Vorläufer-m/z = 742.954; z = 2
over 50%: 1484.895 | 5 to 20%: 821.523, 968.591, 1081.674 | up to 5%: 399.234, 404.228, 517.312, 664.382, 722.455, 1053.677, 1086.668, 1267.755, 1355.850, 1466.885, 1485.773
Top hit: ELRPLLVFIWAK, 0.99
Theoretical neutral mass: 1483.8915 Da | Matched intensity: 96% | Bonds covered: 7 of 11 | Protein's organism: Mus musculus | Neutral mass: 1483.893 Da | Residues whose order the peaks leave open: L2-R3, P4-L6, A11-K12
Peak assignments: 1484.895 = prec | 1081.674 = b9 | 968.591 = b8 | 821.523 = b7 | 1355.850 = y11 | 404.228 = y3 | 722.455 = b6 | 1267.755 = b10 | 1053.677 = a9 | 399.234 = b3 | 517.312 = y4 | 1086.668 = y9 | 664.382 = y5

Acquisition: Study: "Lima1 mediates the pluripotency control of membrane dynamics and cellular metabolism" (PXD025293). The specimen is from Mus musculus. Conditions of this sample: treatment: proximity-dependent biotinylation of Lima1 interactors; extract: anti-biotin antibody enrichment of biotinylated peptides. Protease: trypsin. These spectra were measured on timsTOF Pro. These are deconvoluted peaks, so an ion of higher charge, the precursor included, can appear at its 1+ m/z.